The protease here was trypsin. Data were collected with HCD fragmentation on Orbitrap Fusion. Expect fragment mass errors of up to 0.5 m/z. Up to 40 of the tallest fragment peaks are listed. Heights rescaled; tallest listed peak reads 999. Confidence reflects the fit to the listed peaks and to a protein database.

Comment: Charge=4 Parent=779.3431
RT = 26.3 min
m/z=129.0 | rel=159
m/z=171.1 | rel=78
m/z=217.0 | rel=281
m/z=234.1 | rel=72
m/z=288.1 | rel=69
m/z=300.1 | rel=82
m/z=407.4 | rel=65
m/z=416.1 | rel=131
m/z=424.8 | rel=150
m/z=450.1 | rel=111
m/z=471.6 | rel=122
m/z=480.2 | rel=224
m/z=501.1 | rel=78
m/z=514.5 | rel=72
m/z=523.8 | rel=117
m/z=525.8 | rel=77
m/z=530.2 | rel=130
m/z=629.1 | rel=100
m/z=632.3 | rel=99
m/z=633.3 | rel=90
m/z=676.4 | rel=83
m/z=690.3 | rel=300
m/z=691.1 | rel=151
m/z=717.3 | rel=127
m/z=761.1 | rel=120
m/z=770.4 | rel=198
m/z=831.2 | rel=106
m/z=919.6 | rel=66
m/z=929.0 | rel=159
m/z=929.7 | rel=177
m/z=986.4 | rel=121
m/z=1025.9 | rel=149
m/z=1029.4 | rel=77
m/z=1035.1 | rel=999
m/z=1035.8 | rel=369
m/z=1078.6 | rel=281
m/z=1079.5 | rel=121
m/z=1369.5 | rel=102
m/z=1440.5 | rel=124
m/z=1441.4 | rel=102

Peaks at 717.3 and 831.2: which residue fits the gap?
The match is asparagine (N): gap 113.9, residue mass 114.0.

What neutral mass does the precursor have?
First m/z − 1.00728, then × 4: 3113.343 Da.

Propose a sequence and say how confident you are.
TDAKETANQSPDSTEVAEEKMDSEASESK
Match probability: 0.99

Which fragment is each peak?
129.0 y1-H2O
217.0 b2
234.1 y2
288.1 b3
416.1 b4
450.1 y4
480.2 b9^2
523.8 b10^2
629.1 b6-NH3
632.3 y6-H2O
690.3 y19^3
717.3 b7
770.4 y14^2
831.2 b8
929.0 y17^2 or b18-H2O^2
986.4 y18^2
1025.9 y19-H2O^2
1029.4 b10-NH3
1035.1 y19^2
1078.6 y20^2
1369.5 y12
1440.5 y13
1441.4 y13 13C

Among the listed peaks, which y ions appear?
y2, y4, y12, y13, y14, y18, y19 and y20.

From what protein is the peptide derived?
Histone-binding protein N1/N2 (P06180), residues 246 to 274; it is shared, with other genes numbering 2.

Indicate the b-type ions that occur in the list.
b2, b3, b4, b7, b8, b9 and b10.

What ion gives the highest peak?
m/z 1035.1 is identified as y19^2, representing the last 19 residues (PDSTEVAEEKMDSEASESK), charge 2+.